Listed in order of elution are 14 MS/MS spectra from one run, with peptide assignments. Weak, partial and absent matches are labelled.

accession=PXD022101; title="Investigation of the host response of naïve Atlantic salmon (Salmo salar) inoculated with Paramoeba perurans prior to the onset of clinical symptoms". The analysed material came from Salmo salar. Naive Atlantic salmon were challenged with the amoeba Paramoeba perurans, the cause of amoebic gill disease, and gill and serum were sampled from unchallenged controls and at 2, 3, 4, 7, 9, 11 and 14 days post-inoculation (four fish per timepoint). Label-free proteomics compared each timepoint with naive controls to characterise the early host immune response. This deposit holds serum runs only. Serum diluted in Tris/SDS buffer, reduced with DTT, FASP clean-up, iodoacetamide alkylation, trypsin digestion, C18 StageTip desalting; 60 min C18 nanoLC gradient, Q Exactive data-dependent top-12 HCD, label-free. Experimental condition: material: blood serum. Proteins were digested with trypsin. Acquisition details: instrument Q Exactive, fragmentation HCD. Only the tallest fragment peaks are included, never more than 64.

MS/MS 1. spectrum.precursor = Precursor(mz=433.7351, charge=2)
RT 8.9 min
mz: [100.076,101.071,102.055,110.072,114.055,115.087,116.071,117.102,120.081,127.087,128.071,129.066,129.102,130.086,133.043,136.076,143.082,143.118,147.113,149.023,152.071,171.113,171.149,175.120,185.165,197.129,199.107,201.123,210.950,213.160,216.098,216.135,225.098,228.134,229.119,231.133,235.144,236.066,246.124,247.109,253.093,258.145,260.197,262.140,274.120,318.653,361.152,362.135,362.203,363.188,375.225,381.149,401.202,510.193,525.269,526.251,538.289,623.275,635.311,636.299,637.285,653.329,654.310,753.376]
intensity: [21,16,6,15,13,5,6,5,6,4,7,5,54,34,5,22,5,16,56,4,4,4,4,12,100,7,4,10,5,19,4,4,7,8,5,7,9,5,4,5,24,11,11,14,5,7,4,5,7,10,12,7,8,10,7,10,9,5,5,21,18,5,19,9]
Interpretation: LVQYSQ(deam)K (confidence 0.85); LVQ(deam)YSQK (confidence 0.10)
The peaks do not settle the modification site.
Calculated mass: 865.4545 Da | Mass error: +1.3 ppm
Peak annotations, taking the likeliest candidate:
m/z 147.113: y1
m/z 363.188: y3
m/z 526.251: y4
m/z 654.310: y5
m/z 753.376: y6
m/z 213.160: b2
m/z 129.102: y1-18
m/z 130.086: y1-17
m/z 258.145: y2-18
m/z 636.299: y5-18
m/z 637.285: y5-17
m/z 318.653: y5-18^2
m/z 185.165: a2
m/z 228.134: VQ internal
m/z 101.071: immonium Q
m/z 136.076: immonium Y

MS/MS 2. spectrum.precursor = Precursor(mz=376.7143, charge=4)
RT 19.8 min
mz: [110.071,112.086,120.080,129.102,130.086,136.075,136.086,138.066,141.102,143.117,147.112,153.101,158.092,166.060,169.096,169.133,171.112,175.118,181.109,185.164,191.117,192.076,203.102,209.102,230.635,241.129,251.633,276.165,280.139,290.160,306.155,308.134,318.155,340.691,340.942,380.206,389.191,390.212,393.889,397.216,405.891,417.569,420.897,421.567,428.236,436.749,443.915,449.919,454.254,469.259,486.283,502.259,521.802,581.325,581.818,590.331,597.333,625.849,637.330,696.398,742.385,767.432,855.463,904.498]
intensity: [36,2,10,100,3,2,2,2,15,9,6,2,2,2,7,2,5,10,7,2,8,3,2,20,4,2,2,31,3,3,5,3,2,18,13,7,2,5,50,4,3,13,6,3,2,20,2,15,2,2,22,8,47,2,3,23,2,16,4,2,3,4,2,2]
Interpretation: not identified

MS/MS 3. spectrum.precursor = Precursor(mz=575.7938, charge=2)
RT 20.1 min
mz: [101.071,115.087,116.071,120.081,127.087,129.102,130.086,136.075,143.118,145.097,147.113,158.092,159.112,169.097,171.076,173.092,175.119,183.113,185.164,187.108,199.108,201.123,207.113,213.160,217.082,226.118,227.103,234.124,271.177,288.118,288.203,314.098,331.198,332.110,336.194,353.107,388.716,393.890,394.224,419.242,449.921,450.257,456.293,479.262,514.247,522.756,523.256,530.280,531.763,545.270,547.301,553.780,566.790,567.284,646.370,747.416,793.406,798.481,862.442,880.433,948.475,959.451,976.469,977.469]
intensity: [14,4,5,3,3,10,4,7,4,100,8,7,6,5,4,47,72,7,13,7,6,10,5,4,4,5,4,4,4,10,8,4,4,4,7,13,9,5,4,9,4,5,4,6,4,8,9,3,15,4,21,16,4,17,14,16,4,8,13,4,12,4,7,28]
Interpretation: no peptide assigned

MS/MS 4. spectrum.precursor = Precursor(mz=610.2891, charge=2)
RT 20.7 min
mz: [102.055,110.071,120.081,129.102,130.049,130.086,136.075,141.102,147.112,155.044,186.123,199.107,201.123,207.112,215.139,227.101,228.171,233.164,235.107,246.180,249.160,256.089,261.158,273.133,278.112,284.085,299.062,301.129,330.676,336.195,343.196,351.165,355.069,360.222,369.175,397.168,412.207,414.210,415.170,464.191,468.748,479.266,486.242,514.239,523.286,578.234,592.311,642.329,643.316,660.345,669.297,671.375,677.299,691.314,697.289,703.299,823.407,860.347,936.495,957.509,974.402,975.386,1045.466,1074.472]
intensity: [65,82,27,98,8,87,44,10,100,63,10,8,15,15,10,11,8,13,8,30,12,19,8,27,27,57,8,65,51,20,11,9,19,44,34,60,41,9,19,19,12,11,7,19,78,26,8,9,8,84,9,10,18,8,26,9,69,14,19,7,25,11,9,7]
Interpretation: GD(-h2o)EIYHYNVK (confidence 0.85)
Calculated mass: 1218.5669 Da | Mass error: -2.7 ppm | Protein: Hemopexin (hpxa, A0A1S3PQV6)
Peak annotations:
m/z 147.112: y1
m/z 246.180: y2
m/z 360.222: y3
m/z 523.286: y4
m/z 660.345: y5
m/z 330.676: y5^2
m/z 823.407: y6
m/z 412.207: y6^2
m/z 936.495: y7
m/z 468.748: y7^2
m/z 155.044: b2
m/z 284.085: b3
m/z 397.168: b4
m/z 697.289: b6
m/z 860.347: b7
m/z 974.402: b8
m/z 129.102: y1-18
m/z 130.086: y1-17
m/z 228.171: y2-18
m/z 343.196: y3-17
m/z 643.316: y5-17
m/z 256.089: a3
m/z 369.175: a4
m/z 669.297: a6
m/z 273.133: YH-28 internal
m/z 278.112: YN internal
m/z 301.129: YH internal
m/z 414.210: IYH internal
m/z 415.170: HYN internal
m/z 464.191: YHY internal
m/z 514.239: HYNV internal
m/z 578.234: YHYN internal
m/z 102.055: immonium E
m/z 110.071: immonium H
m/z 136.075: immonium Y

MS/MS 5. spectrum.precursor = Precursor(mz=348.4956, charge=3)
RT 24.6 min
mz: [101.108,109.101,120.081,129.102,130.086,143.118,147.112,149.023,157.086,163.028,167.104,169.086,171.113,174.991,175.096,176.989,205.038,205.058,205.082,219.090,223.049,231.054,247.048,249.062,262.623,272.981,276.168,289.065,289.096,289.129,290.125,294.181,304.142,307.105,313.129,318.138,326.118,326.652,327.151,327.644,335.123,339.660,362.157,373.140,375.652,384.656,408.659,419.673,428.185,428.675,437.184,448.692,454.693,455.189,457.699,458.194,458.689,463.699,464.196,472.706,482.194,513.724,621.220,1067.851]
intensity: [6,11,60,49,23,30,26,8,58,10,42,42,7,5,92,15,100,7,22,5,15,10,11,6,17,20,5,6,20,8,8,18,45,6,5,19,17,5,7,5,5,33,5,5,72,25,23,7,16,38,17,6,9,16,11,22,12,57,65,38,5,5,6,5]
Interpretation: VAPLSEDFK with a calcium ion in place of two protons (+37.947 Da); the site is not settled (confidence 0.90)
Peak annotations:
m/z 147.112: y1
m/z 294.181: y2
m/z 437.184: y7^2
m/z 472.706: y8^2
m/z 171.113: b2
m/z 129.102: y1-18
m/z 130.086: y1-17
m/z 276.168: y2-18
m/z 428.185: y7-18^2
m/z 428.675: y7-17^2
m/z 463.699: y8-18^2
m/z 464.196: y8-17^2
m/z 143.118: a2
m/z 101.108: immonium K
m/z 120.081: immonium F

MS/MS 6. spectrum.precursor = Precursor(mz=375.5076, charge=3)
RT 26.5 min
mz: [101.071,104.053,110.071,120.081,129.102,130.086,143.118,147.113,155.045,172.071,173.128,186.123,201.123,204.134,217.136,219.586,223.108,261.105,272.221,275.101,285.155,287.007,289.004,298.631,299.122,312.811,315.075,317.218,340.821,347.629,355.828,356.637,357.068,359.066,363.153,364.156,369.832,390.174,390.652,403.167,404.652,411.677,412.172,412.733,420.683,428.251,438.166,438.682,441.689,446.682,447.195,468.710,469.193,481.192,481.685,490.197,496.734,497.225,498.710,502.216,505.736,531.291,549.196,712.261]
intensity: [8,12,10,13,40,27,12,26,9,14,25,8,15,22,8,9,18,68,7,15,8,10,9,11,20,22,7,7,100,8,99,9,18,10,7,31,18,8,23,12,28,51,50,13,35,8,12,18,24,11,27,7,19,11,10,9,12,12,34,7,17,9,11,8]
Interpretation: NGIPEMQIGK with a calcium ion in place of two protons (+37.947 Da); the site is not settled (confidence 0.90)
Protein: Sex hormone-binding globulin (shbg, A0A1S3N6W1)
Peak annotations:
m/z 147.113: y1
m/z 204.134: y2
m/z 317.218: y3
m/z 420.683: y7^2
m/z 505.736: y9^2
m/z 172.071: b2
m/z 285.155: b3
m/z 549.196: b5
m/z 129.102: y1-18
m/z 130.086: y1-17
m/z 186.123: y2-18
m/z 428.251: y4-17
m/z 363.153: y6-18^2
m/z 411.677: y7-18^2
m/z 412.172: y7-17^2
m/z 468.710: y8-17^2
m/z 496.734: y9-18^2
m/z 497.225: y9-17^2
m/z 155.045: b2-17
m/z 369.832: p-17^3
m/z 101.071: immonium Q
m/z 104.053: immonium M

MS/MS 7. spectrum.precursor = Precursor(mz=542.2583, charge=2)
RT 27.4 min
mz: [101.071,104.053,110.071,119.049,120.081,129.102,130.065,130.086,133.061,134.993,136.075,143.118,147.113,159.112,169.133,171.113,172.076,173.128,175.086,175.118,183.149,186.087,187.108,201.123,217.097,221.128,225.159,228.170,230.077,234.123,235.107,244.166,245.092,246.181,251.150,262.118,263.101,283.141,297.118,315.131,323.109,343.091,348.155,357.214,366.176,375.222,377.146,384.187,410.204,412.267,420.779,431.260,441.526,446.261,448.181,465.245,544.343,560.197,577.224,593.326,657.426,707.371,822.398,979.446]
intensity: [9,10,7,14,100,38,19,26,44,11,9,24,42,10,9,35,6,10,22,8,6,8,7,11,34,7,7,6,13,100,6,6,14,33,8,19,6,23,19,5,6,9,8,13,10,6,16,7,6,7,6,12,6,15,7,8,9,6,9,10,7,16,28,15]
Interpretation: NFN(deam)NFAEVK (confidence 0.99)
Calculated mass: 1082.5033 Da | Mass error: -1.1 ppm | Protein: Kininogen (LOC106584303, A0A1S3PBB7)
Peak annotations:
m/z 147.113: y1
m/z 246.181: y2
m/z 375.222: y3
m/z 446.261: y4
m/z 593.326: y5
m/z 707.371: y6
m/z 822.398: y7
m/z 262.118: b2
m/z 377.146: b3
m/z 129.102: y1-18
m/z 130.086: y1-17
m/z 228.170: y2-18
m/z 357.214: y3-18
m/z 245.092: b2-17
m/z 234.123: a2
m/z 230.077: N(deam)N internal
m/z 235.107: FN(deam)-28 internal
m/z 263.101: FN(deam) internal
m/z 348.155: FAE internal
m/z 448.181: N(deam)NFA internal
m/z 120.081: immonium F

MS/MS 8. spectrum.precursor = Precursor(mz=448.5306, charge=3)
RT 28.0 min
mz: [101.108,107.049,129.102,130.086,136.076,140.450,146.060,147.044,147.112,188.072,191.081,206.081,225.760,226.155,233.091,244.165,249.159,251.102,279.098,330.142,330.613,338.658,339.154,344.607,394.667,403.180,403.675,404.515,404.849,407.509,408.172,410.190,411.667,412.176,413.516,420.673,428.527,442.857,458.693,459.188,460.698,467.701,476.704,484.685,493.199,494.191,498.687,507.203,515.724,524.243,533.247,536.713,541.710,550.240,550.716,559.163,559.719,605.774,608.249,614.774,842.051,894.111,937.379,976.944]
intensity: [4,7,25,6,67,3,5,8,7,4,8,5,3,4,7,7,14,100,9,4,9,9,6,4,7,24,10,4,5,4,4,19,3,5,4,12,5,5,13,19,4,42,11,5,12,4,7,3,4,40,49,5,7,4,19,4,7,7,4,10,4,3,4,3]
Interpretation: DYIEELQGNPK and a calcium ion in place of two protons (+37.947 Da), position not fixed by the fragments (confidence 0.90)
Peak annotations:
m/z 147.112: y1
m/z 244.165: y2
m/z 476.704: y8^2
m/z 533.247: y9^2
m/z 614.774: y10^2
m/z 410.190: y10^3
m/z 279.098: b2
m/z 129.102: y1-18
m/z 130.086: y1-17
m/z 226.155: y2-18
m/z 467.701: y8-18^2
m/z 524.243: y9-18^2
m/z 605.774: y10-18^2
m/z 251.102: a2
m/z 442.857: p-17^3
m/z 101.108: immonium K
m/z 136.076: immonium Y

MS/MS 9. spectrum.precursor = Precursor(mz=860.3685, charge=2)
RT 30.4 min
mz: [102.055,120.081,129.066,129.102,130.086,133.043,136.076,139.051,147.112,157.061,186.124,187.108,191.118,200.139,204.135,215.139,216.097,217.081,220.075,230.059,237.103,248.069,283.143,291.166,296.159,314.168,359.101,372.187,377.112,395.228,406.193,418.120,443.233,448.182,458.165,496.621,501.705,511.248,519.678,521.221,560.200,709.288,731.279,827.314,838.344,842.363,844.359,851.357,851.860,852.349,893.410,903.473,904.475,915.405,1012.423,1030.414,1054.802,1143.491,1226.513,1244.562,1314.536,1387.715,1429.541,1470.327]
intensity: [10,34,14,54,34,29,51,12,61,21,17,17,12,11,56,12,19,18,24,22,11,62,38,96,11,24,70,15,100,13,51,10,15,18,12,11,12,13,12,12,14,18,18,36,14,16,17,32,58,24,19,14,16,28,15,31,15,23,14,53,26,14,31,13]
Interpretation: C(cam)SEVTLDAITSDDSGK, carrying a sodium ion in place of a proton (+21.982 Da) at an undetermined site (confidence 0.90)
Protein: Hemopexin (hpxb, A0A1S3MVQ2)
Peak annotations:
m/z 147.112: y1
m/z 204.135: y2
m/z 291.166: y3
m/z 406.193: y4
m/z 521.221: y5
m/z 709.288: y7
m/z 893.410: y9
m/z 1030.414: y10
m/z 1244.562: y12
m/z 248.069: b2
m/z 377.112: b3
m/z 827.314: b7
m/z 1314.536: b12
m/z 129.102: y1-18
m/z 130.086: y1-17
m/z 186.124: y2-18
m/z 187.108: y2-17
m/z 1012.423: y10-18
m/z 230.059: b2-18
m/z 359.101: b3-18
m/z 458.165: b4-18
m/z 133.043: a1
m/z 220.075: a2
m/z 851.357: p-18^2
m/z 851.860: p-17^2
m/z 215.139: TL internal
m/z 217.081: SE internal
m/z 102.055: immonium E

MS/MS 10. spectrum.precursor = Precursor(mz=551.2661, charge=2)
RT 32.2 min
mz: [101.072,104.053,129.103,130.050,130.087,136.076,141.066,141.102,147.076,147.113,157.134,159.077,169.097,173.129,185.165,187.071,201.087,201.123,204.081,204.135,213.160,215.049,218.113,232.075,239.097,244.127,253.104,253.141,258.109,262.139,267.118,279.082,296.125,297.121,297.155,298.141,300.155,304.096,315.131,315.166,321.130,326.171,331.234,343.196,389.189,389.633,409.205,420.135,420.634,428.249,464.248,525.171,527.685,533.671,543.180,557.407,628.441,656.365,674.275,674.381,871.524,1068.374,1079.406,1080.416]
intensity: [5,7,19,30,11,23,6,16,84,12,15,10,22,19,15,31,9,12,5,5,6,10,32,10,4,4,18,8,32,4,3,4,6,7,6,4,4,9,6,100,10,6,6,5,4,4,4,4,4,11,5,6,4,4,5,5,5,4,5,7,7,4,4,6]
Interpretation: GEAIDGMIPAQ (confidence 0.99)
Calculated mass: 1100.5172 Da | Mass error: +0.4 ppm
Peak annotations:
m/z 147.076: y1
m/z 218.113: y2
m/z 315.166: y3
m/z 428.249: y4
m/z 187.071: b2
m/z 258.109: b3
m/z 674.275: b7
m/z 130.050: y1-17
m/z 201.087: y2-17
m/z 297.155: y3-18
m/z 298.141: y3-17
m/z 159.077: a2
m/z 141.102: PA-28 internal
m/z 169.097: PA internal
m/z 300.155: AID internal
m/z 304.096: DGM internal
m/z 101.072: immonium Q
m/z 104.053: immonium M

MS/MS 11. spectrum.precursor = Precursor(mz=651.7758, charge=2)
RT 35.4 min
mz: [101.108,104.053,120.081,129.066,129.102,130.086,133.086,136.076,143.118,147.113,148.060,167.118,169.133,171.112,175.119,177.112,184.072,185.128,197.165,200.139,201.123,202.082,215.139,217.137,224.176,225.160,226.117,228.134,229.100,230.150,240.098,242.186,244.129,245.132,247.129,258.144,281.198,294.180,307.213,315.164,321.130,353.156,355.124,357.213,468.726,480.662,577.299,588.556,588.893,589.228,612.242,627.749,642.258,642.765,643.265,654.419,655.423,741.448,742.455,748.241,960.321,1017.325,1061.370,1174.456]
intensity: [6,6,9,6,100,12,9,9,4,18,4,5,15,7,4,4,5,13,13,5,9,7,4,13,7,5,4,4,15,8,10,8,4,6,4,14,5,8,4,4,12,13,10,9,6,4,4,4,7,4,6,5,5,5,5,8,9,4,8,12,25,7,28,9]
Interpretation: KITPDMMGC(cam)VE and a sodium ion in place of a proton (+21.982 Da), position not fixed by the fragments (confidence 0.90)
Protein: Hemopexin (hpxb, A0A1S3MVQ2)
Peak annotations:
m/z 148.060: y1
m/z 247.129: y2
m/z 960.321: y8
m/z 1061.370: y9
m/z 1174.456: y10
m/z 242.186: b2
m/z 577.299: b5
m/z 224.176: b2-18
m/z 225.160: b2-17
m/z 101.108: a1
m/z 642.765: p-18^2
m/z 643.265: p-17^2
m/z 104.053: immonium M

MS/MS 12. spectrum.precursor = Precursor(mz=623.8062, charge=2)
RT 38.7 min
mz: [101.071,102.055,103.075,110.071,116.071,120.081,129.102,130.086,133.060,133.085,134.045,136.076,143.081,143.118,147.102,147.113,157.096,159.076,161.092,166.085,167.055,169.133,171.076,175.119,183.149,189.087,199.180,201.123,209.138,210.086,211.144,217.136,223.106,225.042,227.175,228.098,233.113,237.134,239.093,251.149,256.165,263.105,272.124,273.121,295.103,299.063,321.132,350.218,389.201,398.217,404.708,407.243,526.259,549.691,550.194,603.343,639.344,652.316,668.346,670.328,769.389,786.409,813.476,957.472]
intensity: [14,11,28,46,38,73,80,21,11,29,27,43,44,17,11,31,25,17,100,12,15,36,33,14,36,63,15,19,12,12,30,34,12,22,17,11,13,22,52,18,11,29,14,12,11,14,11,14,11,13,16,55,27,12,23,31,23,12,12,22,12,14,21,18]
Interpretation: TSTGNFLHVGVD (confidence 0.99)
Calculated mass: 1245.5990 Da | Mass error: -0.9 ppm
Peak annotations:
m/z 134.045: y1
m/z 233.113: y2
m/z 389.201: y4
m/z 526.259: y5
m/z 639.344: y6
m/z 786.409: y7
m/z 189.087: b2
m/z 957.472: b9
m/z 171.076: b2-18
m/z 272.124: b3-18
m/z 161.092: a2
m/z 256.165: VGV internal
m/z 350.218: LHV internal
m/z 398.217: FLH internal
m/z 110.071: immonium H
m/z 120.081: immonium F

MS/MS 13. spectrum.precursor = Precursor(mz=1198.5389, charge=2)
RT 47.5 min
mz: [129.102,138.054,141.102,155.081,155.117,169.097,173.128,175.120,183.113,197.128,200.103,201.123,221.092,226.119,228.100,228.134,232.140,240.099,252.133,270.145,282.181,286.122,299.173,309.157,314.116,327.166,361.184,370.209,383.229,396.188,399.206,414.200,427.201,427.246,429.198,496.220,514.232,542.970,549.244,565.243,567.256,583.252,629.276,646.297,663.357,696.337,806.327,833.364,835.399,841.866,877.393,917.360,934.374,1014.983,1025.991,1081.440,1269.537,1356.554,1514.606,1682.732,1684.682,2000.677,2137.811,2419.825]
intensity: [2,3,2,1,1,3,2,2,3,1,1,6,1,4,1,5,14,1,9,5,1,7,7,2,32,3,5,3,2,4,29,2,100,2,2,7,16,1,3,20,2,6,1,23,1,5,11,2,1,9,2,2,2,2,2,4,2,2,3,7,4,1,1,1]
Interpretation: C(pyrocam)AVISSIPAGTSSTFQC(cam)PGMEGR (confidence 0.70)
Peak annotations:
m/z 175.120: y1
m/z 232.140: y2
m/z 361.184: y3
m/z 549.244: y5
m/z 646.297: y6
m/z 806.327: y7
m/z 1269.537: y11
m/z 1356.554: y12
m/z 1682.732: y16
m/z 841.866: y16^2
m/z 314.116: b3
m/z 427.201: b4
m/z 514.232: b5
m/z 629.276: y6-17
m/z 917.360: y8-17
m/z 496.220: b5-18
m/z 583.252: b6-18
m/z 696.337: b7-18
m/z 286.122: a3
m/z 399.206: a4
m/z 141.102: PA-28 internal
m/z 155.081: PG internal
m/z 169.097: PA internal
m/z 173.128: IS-28 internal
m/z 183.113: IS-18 internal
m/z 201.123: IS internal
m/z 226.119: PAG internal
m/z 282.181: IPA internal
m/z 327.166: PAGT internal
m/z 414.200: PAGTS internal

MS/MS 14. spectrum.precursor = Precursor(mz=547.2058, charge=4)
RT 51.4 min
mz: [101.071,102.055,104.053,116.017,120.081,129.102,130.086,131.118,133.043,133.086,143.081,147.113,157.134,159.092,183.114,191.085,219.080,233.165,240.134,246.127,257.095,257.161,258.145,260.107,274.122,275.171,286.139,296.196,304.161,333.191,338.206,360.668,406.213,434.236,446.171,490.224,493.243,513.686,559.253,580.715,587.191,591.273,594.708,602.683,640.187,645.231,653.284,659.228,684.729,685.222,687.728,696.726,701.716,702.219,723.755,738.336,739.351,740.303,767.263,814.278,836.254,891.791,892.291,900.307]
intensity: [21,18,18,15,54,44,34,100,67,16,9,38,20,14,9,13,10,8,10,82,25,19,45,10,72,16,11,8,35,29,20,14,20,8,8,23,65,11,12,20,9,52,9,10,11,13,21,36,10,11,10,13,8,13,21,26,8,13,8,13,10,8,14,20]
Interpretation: LC(cam)LGDVC(cam)TC(cam)AEESC(cam)SMQK and a calcium ion in place of two protons (+37.947 Da), position not fixed by the fragments (confidence 0.90)
Peak annotations:
m/z 147.113: y1
m/z 275.171: y2
m/z 406.213: y3
m/z 493.243: y4
m/z 740.303: y6
m/z 684.729: y11^2
m/z 814.278: y13^2
m/z 900.307: y15^2
m/z 274.122: b2
m/z 559.253: b5
m/z 129.102: y1-18
m/z 130.086: y1-17
m/z 257.161: y2-18
m/z 258.145: y2-17
m/z 891.791: y15-17^2
m/z 246.127: a2
m/z 286.139: LGD internal
m/z 446.171: C(cam)LGD internal
m/z 101.071: immonium Q
m/z 102.055: immonium E
m/z 104.053: immonium M
m/z 133.043: immonium C(cam)
m/z 892.291: y15-17^2 M+1